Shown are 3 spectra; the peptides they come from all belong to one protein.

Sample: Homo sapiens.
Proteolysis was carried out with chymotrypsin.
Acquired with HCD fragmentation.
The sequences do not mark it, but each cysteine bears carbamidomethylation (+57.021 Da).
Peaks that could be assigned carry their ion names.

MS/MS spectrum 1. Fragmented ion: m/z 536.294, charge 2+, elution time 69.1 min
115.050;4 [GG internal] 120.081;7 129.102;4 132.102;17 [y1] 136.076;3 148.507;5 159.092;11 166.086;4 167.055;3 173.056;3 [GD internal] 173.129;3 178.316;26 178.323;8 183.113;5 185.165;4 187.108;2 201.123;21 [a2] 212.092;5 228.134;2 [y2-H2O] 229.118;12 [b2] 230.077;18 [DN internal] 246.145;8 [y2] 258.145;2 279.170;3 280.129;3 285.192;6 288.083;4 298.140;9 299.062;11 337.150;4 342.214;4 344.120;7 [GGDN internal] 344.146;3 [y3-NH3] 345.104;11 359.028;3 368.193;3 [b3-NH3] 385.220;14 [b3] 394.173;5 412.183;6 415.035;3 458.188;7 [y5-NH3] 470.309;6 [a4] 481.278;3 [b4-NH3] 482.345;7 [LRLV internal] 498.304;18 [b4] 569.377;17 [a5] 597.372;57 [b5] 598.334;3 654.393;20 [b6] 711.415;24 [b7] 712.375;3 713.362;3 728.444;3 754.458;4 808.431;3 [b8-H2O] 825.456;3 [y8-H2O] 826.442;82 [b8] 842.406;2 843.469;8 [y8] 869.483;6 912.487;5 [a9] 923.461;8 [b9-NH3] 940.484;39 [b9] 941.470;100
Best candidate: DLRLVGGDNL
Assignment confidence: 0.99

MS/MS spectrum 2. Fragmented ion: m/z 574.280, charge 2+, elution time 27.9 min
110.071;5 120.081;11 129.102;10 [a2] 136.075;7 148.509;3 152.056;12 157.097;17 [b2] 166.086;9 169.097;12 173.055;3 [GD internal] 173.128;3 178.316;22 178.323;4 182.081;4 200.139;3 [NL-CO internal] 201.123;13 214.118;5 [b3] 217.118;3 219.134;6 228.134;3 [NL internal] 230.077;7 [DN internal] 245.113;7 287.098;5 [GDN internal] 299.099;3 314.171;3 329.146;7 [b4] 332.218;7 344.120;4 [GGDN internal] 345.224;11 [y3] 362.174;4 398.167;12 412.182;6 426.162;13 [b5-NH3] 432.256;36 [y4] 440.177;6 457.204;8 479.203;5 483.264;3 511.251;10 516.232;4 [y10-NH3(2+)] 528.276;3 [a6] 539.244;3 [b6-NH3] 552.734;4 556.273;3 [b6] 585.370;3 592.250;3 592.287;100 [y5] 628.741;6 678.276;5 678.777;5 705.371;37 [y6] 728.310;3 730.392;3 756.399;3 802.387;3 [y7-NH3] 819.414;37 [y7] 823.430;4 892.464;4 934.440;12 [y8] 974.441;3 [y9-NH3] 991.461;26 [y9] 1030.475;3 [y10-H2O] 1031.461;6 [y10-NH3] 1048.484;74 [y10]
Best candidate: VGGDNLCSGRL
Assignment confidence: 0.99

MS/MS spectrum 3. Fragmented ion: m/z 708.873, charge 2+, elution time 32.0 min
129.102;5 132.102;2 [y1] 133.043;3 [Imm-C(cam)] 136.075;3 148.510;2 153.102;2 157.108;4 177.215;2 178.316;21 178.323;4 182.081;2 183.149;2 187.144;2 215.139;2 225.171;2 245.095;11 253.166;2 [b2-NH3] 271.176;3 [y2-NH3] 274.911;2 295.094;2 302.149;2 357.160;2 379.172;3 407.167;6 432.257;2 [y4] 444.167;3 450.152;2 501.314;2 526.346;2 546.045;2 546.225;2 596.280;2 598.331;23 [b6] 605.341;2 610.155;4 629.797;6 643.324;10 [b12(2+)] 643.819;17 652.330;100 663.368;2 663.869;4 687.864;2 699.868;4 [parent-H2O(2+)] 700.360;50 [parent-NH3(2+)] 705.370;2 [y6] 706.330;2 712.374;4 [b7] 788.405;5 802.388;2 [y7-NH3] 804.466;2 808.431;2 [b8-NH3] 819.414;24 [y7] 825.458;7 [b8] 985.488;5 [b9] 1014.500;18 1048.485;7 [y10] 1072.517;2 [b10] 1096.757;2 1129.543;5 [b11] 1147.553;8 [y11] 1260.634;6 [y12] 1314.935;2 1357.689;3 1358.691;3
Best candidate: RLVGGDNLCSGRL
Assignment confidence: 0.99

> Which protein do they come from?
CD5 antigen-like (CD5L, O43866).

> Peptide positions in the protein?
DLRLVGGDNL (243-252), RLVGGDNLCSGRL (245-257), VGGDNLCSGRL (247-257).

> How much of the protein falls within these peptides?
Coverage: 15 of 347 residues, 4%.